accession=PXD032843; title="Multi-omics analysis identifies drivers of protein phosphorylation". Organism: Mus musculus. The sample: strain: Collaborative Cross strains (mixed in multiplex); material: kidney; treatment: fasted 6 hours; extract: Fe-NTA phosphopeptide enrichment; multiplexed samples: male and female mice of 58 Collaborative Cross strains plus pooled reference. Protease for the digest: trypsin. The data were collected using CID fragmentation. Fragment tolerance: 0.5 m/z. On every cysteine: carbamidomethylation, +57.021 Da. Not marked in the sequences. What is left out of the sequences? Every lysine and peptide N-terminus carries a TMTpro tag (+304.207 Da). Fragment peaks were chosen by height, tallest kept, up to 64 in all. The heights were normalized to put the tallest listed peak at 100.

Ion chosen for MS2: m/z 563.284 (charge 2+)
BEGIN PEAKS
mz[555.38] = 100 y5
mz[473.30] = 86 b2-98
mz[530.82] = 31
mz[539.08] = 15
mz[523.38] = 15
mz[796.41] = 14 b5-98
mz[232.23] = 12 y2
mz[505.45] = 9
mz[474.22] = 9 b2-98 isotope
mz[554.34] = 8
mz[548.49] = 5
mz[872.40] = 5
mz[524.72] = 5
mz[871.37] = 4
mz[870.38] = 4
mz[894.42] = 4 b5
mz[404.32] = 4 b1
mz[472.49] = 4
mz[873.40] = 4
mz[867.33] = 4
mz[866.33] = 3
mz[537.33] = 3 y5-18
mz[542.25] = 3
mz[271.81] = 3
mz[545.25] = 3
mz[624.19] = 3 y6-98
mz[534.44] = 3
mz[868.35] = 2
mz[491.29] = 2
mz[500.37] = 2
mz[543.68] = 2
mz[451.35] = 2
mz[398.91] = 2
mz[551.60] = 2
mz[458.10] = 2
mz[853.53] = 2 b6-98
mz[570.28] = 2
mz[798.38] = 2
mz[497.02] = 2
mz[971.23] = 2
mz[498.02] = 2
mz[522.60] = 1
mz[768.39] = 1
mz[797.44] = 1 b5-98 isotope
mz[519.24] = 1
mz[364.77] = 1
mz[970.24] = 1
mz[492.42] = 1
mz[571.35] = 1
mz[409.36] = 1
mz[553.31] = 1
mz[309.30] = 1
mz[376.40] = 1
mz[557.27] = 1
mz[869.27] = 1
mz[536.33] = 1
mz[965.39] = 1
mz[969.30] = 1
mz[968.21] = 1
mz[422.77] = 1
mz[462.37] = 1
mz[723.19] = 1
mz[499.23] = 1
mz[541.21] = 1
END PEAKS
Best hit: VS[+79.9663]PPEGR
Est. probability: 98%
Calculated monoisotopic mass: 1124.5552 Da | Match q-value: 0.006 | Source protein: Ubiquitin carboxyl-terminal hydrolase MINDY-2 (Mindy2, Q6PDI6) | Neutral mass: 1124.553 Da | Order taken from the database: P3-E5, G6-R7